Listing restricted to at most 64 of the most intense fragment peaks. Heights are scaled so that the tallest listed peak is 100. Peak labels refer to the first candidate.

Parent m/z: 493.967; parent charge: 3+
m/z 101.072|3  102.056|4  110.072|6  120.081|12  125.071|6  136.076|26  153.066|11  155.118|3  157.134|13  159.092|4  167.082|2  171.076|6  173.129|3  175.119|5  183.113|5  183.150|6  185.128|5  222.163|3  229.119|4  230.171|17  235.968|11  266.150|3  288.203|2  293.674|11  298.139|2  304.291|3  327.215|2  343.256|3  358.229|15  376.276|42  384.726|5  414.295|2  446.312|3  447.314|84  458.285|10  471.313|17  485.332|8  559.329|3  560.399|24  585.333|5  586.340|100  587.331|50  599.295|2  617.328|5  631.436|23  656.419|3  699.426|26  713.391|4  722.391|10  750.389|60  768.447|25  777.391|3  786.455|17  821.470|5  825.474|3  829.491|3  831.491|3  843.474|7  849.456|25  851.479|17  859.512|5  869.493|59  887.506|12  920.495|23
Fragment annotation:
- y_1 +K[TMT6plex], 376.276
- y_2 +A, 447.314
- y_3 +I, 560.399
- y_4 +A, 631.436
- b_1 +[TMT6plex]-L, 343.256
- b_2 +D, 458.285
- b_3 +E, 587.331
- b_4 +Y, 750.389
- b_5 +V, 849.456
- b_6 +A, 920.495
- a_3, 559.329
- a_4, 722.391
- internal AI-CO, 157.134
- internal AI, 185.128
- immonium E, 102.056
- immonium Y, 136.076
- tag ion, 230.171
Putative peptide: [TMT6plex]-LDEYVAIAK[TMT6plex]
P(correct): 0.99
Alternative assignments: none
Modifications: a TMT 6/10/11-plex tag on the N-terminus and a TMT 6/10/11-plex tag on K9
Theoretical neutral mass: 1478.8750 Da
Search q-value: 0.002
From protein: Rcor3 protein (Rcor3, B5DFE7)
Residues: 99-107
Organism: Rattus norvegicus
Observed mass: 1478.879 Da
Order not shown by the fragments: none

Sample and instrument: The sample was taken from Rattus norvegicus. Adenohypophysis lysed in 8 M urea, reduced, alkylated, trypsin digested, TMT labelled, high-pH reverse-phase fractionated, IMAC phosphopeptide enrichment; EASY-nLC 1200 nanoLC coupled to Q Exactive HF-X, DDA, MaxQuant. Digest: trypsin. The fragmentation method was HCD.